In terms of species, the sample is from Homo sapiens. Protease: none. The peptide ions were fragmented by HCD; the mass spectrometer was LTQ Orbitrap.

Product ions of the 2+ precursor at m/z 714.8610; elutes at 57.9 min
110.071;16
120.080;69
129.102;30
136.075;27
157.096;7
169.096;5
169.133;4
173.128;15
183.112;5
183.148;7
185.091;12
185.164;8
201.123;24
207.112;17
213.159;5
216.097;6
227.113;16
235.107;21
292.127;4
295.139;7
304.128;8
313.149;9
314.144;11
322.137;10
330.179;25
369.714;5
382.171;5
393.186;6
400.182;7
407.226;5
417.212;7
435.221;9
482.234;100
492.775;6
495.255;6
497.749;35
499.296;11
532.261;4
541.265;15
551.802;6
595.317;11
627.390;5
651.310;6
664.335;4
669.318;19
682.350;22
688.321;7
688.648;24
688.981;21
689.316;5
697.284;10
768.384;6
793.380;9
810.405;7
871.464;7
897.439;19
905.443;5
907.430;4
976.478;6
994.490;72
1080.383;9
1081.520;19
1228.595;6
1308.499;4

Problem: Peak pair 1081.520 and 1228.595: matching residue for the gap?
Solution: That is a gap of 147.075, so it matches phenylalanine (F) (residue mass 147.068).

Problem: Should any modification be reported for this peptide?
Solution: No, nothing to report.

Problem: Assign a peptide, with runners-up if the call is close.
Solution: LSFSPSQSLPASHA 99%

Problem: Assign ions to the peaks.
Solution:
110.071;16 immonium H
120.080;69 immonium F
129.102;30 ?
136.075;27 ?
157.096;7 internal SP-CO
169.096;5 internal PA
169.133;4 ?
173.128;15 a(2)
183.112;5 b(2)-H2O
183.148;7 ?
185.091;12 internal SP
185.164;8 ?
201.123;24 b(2)
207.112;17 internal SF-CO
213.159;5 ?
216.097;6 internal SQ
227.113;16 y(2)
235.107;21 internal SF
292.127;4 ?
295.139;7 internal PSQ-H2O
304.128;8 internal SFS-H2O
313.149;9 internal PSQ
314.144;11 y(3)
322.137;10 internal SFS
330.179;25 b(3)-H2O
369.714;5 ?
382.171;5 ?
393.186;6 internal PASH
400.182;7 internal SPSQ
407.226;5 a(4)
417.212;7 b(4)-H2O
435.221;9 b(4)
482.234;100 y(5)
492.775;6 ?
495.255;6 ?
497.749;35 y(10) 2+
499.296;11 ?
532.261;4 y(11)-H2O 2+
541.265;15 y(11) 2+
551.802;6 ?
595.317;11 y(6)
627.390;5 ?
651.310;6 ?
664.335;4 y(7)-H2O
669.318;19 ?
682.350;22 y(7)
688.321;7 ?
688.648;24 ?
688.981;21 ?
689.316;5 ?
697.284;10 ?
768.384;6 ?
793.380;9 y(8)-NH3
810.405;7 y(8)
871.464;7 ?
897.439;19 y(9)
905.443;5 ?
907.430;4 ?
976.478;6 y(10)-H2O
994.490;72 y(10)
1080.383;9 ?
1081.520;19 y(11)
1228.595;6 y(12)
1308.499;4 ?

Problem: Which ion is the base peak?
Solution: m/z 482.234 represents y(5), namely the last 5 residues (PASHA), charge 1+.

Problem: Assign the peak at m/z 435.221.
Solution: m/z: 435.221 | Ion: b(4) | Description: the first 4 residues (LSFS), charge 1+

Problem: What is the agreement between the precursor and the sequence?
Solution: m/z calculated: 714.8595. Resulting error: +2.1 ppm.